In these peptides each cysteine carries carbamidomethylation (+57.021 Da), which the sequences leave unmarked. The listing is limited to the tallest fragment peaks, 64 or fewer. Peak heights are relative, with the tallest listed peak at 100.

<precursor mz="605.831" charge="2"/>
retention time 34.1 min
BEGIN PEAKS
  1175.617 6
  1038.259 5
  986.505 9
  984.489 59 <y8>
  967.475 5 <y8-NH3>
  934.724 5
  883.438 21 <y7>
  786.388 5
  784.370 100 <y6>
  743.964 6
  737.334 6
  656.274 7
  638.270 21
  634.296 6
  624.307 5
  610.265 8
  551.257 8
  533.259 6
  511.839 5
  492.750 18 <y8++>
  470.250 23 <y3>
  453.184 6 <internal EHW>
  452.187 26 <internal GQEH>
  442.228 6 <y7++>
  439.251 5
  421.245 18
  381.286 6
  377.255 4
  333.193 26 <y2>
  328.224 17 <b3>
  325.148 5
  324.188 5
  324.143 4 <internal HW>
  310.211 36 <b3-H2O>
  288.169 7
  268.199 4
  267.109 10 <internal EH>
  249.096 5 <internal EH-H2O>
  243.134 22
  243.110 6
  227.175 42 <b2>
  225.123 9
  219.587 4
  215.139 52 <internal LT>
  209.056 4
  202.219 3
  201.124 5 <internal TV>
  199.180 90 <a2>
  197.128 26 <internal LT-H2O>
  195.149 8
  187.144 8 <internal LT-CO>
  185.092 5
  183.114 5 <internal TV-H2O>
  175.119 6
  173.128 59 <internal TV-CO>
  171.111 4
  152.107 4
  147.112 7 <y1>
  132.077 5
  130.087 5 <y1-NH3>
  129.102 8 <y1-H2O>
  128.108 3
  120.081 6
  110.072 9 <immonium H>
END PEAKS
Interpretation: LLTVGQEHWK
Assignment confidence: near certain
PTMs: none | Formula: C56H87N15O15 | Matched intensity: 73% | Bonds covered: 6 of 9 | From protein: Sorting nexin-9 (SNX9, Q9Y5X1) | Location: 416-425 | Neutral mass: 1209.647 Da | Residues whose order the peaks leave open: G5-E7

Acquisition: The sample was sourced from Homo sapiens. Fragmented using HCD.